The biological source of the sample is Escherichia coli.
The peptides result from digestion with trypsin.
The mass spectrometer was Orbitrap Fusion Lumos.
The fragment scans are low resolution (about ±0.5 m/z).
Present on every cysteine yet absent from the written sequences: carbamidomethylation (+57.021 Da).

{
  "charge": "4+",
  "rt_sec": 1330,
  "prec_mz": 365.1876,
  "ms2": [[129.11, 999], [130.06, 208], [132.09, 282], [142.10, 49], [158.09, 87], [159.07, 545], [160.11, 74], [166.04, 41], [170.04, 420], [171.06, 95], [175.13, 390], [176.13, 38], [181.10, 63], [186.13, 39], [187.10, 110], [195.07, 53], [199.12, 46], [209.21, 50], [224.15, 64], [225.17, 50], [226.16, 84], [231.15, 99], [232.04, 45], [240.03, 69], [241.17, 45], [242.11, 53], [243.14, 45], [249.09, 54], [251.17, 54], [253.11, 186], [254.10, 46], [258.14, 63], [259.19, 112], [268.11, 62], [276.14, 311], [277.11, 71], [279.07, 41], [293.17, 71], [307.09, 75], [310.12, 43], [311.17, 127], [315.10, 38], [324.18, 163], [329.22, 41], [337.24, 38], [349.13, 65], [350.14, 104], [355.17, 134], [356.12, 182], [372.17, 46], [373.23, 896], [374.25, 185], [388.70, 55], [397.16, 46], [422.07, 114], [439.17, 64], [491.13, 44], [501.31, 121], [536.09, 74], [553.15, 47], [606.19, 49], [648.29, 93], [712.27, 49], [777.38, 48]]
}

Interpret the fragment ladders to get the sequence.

The neutral mass calculated from the precursor m/z 365.1876 and charge 4+ is 1456.721 Da.

y ions, from the C-terminus, starting at water plus a proton (19.018):
y1 175.13: +156.11 = R
y2 276.14: +101.01 = T
y3 373.23: +97.09 = P
y4 501.31: +128.08 = K/Q
y5 648.29: +146.98 = F
y6 777.38: +129.09 = E
Interval from the last y ion to the full peptide (MH+): 680.35 = an open gap

Take a proton (1.007) as the start and read the b series from the N-terminus:
b2 324.18: +323.17 = a mass that would fit C(+57.02) + Y, or H + W
b3 439.17: +114.99 = D
b4 553.15: +113.98 = N

Across the two ladders, b 553.15 to the complement of y 777.38: 128.21 = K/Q

Reading, N- to C-terminus: (323.17 Da)DN(K/Q)EF(K/Q)PTR (unresolved stretches are given as masses).

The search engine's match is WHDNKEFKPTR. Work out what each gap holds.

- WH: calculated 323.138, observed 323.17
Its calculated mass is 1456.721 Da, and the precursor gives 1456.721.

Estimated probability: 99%
Ion assignments: 158.09 y1-NH3 | 159.07 immonium W | 175.13 y1 | 187.10 y3++ | 258.14 y2-H2O | 276.14 y2 | 324.18 b2 | 355.17 y3-H2O | 356.12 y3-NH3 | 373.23 y3 | 374.25 y3 isotope | 439.17 b3 | 501.31 y4 | 553.15 b4 | 648.29 y5 | 777.38 y6